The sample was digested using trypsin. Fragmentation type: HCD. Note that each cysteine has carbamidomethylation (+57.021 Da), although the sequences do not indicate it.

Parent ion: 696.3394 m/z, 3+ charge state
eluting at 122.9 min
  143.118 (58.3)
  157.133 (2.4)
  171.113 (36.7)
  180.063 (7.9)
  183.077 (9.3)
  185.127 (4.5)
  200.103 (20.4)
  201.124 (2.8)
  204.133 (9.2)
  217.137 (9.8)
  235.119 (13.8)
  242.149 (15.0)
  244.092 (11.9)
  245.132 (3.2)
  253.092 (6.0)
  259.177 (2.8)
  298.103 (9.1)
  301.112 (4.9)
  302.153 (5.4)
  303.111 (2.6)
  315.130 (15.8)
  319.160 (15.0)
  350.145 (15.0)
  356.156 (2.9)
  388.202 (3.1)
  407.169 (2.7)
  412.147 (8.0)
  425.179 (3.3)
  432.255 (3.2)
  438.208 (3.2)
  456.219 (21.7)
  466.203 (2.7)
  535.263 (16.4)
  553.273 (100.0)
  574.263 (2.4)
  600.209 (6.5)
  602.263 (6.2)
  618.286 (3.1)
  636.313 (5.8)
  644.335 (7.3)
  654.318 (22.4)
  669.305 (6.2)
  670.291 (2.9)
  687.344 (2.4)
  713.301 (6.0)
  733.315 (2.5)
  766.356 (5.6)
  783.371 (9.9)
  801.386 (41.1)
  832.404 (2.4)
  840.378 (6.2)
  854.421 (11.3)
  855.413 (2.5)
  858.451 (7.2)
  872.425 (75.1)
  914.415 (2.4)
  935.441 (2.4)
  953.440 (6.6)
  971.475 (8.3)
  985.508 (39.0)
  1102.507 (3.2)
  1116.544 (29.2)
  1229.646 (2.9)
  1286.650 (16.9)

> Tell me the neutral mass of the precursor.
2085.996 Da, where the mass equals 3 times (m/z − 1.00728).

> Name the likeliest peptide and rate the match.
1. GIAQDAGGMGLMIAFTPHDGK, 0.99

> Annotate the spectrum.
143.12 [a2]; 157.13 [int IA-CO]; 171.11 [b2]; 185.13 [int IA]; 200.10 [int AQ]; 204.13 [y2]; 217.14 [int LM-CO]; 235.12 [int PH]; 242.15 [b3]; 244.09 [int QD]; 245.13 [int LM]; 253.09 [int HD]; 301.11 [int DAGG]; 302.15 [int MGL]; 303.11 [int GGMG]; 315.13 [int AQD]; 319.16 [y3]; 350.15 [int PHD]; 407.17 [int PHDG]; 438.21 [y4-H2O]; 456.22 [y4]; 535.26 [y5-H2O]; 553.27 [y5]; 636.31 [y6-H2O]; 654.32 [y6]; 783.37 [y7-H2O]; 801.39 [y7]; 854.42 [y8-H2O]; 872.43 [y8]; 953.44 [b11-H2O]; 985.51 [y9]; 1102.51 [b12]; 1116.54 [y10]; 1286.65 [y12]

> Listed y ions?
y2, y3, y4, y5, y6, y7, y8, y9, y10 and y12.